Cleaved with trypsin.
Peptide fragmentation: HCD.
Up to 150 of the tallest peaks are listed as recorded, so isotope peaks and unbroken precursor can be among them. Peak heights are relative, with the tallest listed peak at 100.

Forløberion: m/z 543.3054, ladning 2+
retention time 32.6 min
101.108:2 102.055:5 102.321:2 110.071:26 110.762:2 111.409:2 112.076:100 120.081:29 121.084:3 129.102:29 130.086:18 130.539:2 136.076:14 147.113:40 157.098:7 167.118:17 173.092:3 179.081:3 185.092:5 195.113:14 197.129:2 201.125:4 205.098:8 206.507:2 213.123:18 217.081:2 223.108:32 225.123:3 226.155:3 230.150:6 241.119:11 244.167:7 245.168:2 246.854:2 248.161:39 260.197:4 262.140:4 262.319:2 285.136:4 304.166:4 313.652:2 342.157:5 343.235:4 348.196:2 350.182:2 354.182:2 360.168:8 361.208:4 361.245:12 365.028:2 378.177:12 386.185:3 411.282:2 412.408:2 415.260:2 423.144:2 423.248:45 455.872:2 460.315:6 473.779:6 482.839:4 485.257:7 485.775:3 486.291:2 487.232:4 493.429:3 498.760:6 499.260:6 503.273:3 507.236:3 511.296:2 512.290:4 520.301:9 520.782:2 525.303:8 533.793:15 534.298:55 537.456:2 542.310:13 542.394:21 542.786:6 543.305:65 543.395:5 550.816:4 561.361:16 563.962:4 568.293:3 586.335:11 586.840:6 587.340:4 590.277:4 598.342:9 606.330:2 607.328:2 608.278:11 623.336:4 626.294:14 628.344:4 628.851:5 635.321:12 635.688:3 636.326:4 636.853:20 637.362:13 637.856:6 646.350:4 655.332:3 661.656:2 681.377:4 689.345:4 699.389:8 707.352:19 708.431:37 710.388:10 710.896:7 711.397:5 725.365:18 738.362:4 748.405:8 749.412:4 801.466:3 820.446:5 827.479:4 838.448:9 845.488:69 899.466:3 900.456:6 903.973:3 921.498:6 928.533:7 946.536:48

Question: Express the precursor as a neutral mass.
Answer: Applying (m/z − 1.00728) × 2 yields 1084.596 Da.

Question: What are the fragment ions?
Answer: 147.113 y1 +K; 248.161 y2 +T; 361.245 y3 +L; 460.315 y4 +V; 561.361 y5 +T; 708.431 y6 +F; 845.488 y7 +H; 423.248 y7++; 946.536 y8 +T; 473.779 y8++; 241.119 b2 +[Acetyl]-PT; 378.177 b3 +H; 626.294 b5 +FT; 313.652 b5++; 725.365 b6 +V; 838.448 b7 +L; 129.102 y1-H2O; 130.086 y1-NH3; 230.150 y2-H2O; 343.235 y3-H2O; 827.479 y7-H2O; 928.533 y8-H2O; 223.108 b2-H2O; 360.168 b3-H2O; 507.236 b4-H2O; 608.278 b5-H2O; 707.352 b6-H2O; 354.182 b6-H2O++; 820.446 b7-H2O; 112.076 a1; 213.123 a2; 350.182 a3; 534.298 p-H2O++; 543.305 p++; 201.125 internal TV; 285.136 internal HF; 348.196 internal FTV; 386.185 internal THF; 487.232 internal THFT; 101.108 Imm-K; 110.071 Imm-H; 120.081 Imm-F; 121.084 Imm-F 13C

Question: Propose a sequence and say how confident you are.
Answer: [Acetyl]-PTHFTVLTK (prob. 99%)

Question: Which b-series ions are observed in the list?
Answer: b2, b3, b5, b6 and b7.

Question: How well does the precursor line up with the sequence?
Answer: The theoretical m/z is 543.3031, which gives an error of +4.2 ppm.

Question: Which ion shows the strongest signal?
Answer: The peak at m/z 112.076 is a1: the first residue (P), charge 1+, minus CO.